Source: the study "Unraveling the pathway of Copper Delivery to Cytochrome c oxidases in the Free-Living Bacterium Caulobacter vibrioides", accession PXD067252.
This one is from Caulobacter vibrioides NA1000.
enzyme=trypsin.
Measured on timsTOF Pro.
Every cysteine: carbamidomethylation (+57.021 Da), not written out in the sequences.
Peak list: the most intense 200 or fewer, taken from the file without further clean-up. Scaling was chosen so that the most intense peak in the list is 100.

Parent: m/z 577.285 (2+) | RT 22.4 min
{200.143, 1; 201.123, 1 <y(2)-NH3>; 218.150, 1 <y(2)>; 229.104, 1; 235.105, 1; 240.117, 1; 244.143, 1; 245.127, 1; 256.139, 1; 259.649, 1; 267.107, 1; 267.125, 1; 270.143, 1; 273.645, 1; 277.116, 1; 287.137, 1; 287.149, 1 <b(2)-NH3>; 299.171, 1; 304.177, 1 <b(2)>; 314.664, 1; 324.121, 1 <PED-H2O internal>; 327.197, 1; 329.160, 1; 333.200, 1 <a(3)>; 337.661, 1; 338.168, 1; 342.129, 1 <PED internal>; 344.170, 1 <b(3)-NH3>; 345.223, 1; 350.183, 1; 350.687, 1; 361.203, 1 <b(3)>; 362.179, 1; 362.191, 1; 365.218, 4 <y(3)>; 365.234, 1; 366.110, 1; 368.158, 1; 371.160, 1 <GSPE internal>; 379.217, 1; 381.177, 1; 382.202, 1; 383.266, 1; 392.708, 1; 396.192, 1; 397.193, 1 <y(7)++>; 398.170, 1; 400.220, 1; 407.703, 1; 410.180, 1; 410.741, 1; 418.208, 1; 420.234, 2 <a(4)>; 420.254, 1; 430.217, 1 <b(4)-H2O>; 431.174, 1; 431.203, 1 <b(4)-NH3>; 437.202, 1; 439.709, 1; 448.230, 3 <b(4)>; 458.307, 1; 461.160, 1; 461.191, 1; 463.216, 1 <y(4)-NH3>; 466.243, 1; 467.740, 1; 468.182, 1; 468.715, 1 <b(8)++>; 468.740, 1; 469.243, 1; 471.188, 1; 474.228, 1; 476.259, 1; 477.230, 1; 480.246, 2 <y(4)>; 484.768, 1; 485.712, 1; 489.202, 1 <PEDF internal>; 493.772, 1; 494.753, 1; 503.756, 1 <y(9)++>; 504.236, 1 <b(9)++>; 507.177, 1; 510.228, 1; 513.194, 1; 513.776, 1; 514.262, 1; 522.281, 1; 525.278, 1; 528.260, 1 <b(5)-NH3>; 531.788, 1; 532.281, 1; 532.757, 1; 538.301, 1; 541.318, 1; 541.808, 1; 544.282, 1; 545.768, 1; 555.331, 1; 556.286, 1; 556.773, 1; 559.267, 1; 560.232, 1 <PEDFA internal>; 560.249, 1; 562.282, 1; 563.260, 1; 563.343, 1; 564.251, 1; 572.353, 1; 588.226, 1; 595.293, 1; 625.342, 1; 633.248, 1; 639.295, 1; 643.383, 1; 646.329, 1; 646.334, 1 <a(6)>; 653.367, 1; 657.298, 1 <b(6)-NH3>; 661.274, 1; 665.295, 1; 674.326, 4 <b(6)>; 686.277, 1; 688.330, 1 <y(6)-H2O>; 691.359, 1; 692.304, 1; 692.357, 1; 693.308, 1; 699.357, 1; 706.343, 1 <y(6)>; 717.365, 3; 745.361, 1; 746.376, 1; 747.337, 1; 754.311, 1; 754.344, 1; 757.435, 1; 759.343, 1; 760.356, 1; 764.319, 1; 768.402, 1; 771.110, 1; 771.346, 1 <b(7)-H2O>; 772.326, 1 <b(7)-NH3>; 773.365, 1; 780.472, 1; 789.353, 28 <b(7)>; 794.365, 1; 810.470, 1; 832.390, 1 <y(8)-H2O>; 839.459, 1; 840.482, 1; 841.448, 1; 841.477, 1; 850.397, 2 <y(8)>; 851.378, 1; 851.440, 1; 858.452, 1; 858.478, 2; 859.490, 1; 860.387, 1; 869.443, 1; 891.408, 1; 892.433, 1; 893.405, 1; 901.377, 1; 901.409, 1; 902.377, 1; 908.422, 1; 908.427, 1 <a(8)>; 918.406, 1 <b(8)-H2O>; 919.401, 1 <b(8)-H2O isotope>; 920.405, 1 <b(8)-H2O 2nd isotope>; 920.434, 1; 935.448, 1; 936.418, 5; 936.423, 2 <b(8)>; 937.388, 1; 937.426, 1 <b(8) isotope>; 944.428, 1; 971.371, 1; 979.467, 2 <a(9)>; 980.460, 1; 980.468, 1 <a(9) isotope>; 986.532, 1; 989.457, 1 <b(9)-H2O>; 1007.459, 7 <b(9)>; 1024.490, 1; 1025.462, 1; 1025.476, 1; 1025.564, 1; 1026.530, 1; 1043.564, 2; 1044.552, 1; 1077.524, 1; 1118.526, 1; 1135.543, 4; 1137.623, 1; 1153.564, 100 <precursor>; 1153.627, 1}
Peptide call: FRGSPEDFAK
Confidence: near certain, 99%
Other candidates: none found
PTMs: none; Calculated monoisotopic mass: 1152.5564 Da; Matched intensity: 76%; Cleavages seen: 8 of 9; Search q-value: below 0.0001; Protein match: DUF4198 domain-containing protein (CCNA_03157, A0A0H3CE32); Location: 127-136; Residues the ladder does not order: P5-E6